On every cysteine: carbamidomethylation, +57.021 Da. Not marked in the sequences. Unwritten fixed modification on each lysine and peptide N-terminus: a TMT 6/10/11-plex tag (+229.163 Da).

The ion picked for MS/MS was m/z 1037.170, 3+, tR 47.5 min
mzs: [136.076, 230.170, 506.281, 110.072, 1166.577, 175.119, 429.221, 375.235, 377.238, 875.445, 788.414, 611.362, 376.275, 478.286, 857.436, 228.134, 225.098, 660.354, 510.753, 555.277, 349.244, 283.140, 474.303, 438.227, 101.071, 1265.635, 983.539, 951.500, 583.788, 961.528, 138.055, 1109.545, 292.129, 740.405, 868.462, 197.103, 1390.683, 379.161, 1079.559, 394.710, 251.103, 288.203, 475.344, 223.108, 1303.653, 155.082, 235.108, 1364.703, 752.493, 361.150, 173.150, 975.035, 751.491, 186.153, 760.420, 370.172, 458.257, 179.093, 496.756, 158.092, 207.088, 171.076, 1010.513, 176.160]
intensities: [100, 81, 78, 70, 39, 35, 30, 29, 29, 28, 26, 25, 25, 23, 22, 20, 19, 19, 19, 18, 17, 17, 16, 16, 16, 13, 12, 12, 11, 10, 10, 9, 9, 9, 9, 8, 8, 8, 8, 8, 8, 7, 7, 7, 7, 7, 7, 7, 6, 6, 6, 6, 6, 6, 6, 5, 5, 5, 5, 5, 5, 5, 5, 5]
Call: FEPGQSYAGVVQYSHSQM[Oxidation]QEHVSLR (99%)
Modifications: oxidation on M18 | Molecular formula: C133[13C]4H206N37[15N]O43S | Monoisotopic mass: 3108.4926 Da | Intensity explained: 80% | Source protein: Collagen alpha-1(VI) chain (COL6A1, P12109) | Position in protein: 653-677 | Protein's organism: Homo sapiens | Precursor neutral mass: 3108.488 Da
Ions assigned: immonium Q at 101.071 | immonium H at 110.072 | immonium Y at 136.076 | int. PG at 155.082 | y1-NH3 at 158.092 | y1 at 175.119 | int. SH-CO at 197.103 | int. SH-H2O at 207.088 | int. SY-CO at 223.108 | int. SH at 225.098 | int. VQ at 228.134 | whole tag at 230.170 | int. YA at 235.108 | int. SY at 251.103 | int. PGQ at 283.140 | y2 at 288.203 | int. QY at 292.129 | a1 at 349.244 | int. QSY-H2O at 361.150 | int. PGQS at 370.172 | y3 at 375.235 | b1 at 377.238 | int. QSY at 379.161 | y4 at 474.303 | a2 at 478.286 | b2 at 506.281 | y5 at 611.362 | b4 at 660.354 | y6 at 740.405 | a5 at 760.420 | b5 at 788.414 | b6-H2O at 857.436 | y7 at 868.462 | b6 at 875.445 | y8-CH4SO at 951.500 | y9-CH4SO at 1079.559 | b8 at 1109.545 | b9 at 1166.577 | b10 at 1265.635 | y11-CH4SO at 1303.653 | b11 at 1364.703 | y12-CH4SO at 1390.683

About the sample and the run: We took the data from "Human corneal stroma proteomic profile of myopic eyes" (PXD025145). Taxonomy: Homo sapiens. Sample conditions: run type: fraction series; material: corneal stroma tissue (surgical lenticule); clinical group: myopia; tmt channels: low myopia (3 pools) and high myopia (3 pools); fraction: fraction 8. The digestion used trypsin. The mass spectrometer used was Q Exactive, with HCD as the fragmentation method.